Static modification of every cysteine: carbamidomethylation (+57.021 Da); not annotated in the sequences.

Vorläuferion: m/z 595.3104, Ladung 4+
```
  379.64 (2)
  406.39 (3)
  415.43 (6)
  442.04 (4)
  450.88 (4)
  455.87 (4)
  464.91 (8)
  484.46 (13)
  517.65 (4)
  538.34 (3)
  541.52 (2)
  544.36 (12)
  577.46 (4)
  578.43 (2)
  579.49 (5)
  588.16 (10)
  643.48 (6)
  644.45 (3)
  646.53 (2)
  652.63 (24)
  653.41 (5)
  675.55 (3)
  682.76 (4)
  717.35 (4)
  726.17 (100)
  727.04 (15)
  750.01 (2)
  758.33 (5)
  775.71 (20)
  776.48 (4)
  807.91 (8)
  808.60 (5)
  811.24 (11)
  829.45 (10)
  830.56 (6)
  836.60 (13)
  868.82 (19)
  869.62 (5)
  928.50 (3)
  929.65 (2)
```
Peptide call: KEAGSAVDAVFESIQNSLAKGEK 0.90
Precursor mass error: -0.0 ppm
Matched intensity: 68%
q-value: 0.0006
Precursor neutral mass: 2377.212 Da
Assignments: 464.91 -> b10 2+, 484.46 -> y13 3+, 538.34 -> b11 2+, 544.36 -> b6, 588.16 -> y11 2+, 646.53 -> b13 2+, 652.63 -> y12 2+, 726.17 -> y13 2+, 758.33 -> b8, 775.71 -> y14 2+, 811.24 -> y15 2+, 829.45 -> b9, 830.56 -> b9 iso1, 868.82 -> y16 2+, 928.50 -> b10, 929.65 -> b10 iso1

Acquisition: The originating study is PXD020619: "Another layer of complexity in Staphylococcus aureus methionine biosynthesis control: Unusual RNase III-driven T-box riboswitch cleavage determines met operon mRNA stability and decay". The sample was taken from Staphylococcus aureus subsp. aureus str. Newman. Conditions of this sample: strain: Newman; material: cells; medium: chemically defined medium without methionine; treatment: methionine addition after methionine deprivation; dose: 10 mM methionine. Protease for the digest: trypsin. Fragment tolerance: 0.5 m/z.